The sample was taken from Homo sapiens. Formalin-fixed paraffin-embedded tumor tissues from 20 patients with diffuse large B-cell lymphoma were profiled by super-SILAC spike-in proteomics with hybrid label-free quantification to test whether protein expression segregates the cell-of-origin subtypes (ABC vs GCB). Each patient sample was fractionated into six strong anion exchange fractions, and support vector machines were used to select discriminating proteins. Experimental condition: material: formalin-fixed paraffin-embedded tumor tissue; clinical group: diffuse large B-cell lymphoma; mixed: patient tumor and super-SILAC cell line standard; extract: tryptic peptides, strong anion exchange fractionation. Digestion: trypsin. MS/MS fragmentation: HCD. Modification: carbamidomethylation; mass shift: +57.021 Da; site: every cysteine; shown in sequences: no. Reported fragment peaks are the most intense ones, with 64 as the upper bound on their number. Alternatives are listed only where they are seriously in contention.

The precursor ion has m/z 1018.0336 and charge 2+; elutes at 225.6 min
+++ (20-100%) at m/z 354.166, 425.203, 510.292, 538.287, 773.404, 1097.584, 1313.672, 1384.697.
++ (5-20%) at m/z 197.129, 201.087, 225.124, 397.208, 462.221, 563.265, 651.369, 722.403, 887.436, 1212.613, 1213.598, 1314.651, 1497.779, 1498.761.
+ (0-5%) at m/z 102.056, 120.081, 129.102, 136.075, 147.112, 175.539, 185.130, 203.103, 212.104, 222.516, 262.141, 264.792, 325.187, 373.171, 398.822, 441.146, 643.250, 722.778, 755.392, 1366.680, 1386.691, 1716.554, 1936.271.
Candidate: (-17.03)-QLEAIIATDPLNPLTAEDK - confident
PTMs: cyclisation to pyroglutamate on the N-terminus
Molecular formula: C90H147N21O32
Mass error: +0.3 ppm
From protein: Phosphatidylinositol 4,5-bisphosphate 3-kinase catalytic subunit gamma isoform (PIK3CG, P48736)
Protein positions: 554-572
Protein's organism: Homo sapiens
Measured neutral mass: 2034.053 Da
Fragment assignments:
425.203	b4
538.287	b5
354.166	b3
1097.584	y10
1384.697	y13
773.404	y7
1313.672	y12
510.292	a5
651.369	b6
201.087	EA internal
1497.779	y14
1212.613	y11
225.124	b2
887.436	y8
722.403	b7
462.221	y4
397.208	a4
197.129	a2
563.265	y5
102.056	imm(E)
325.187	PLN internal
262.141	y2
1366.680	y13-H2O
755.392	y7-H2O
147.112	y1
373.171	y3-H2O
212.104	NP internal
129.102	y1-H2O
185.130	AI internal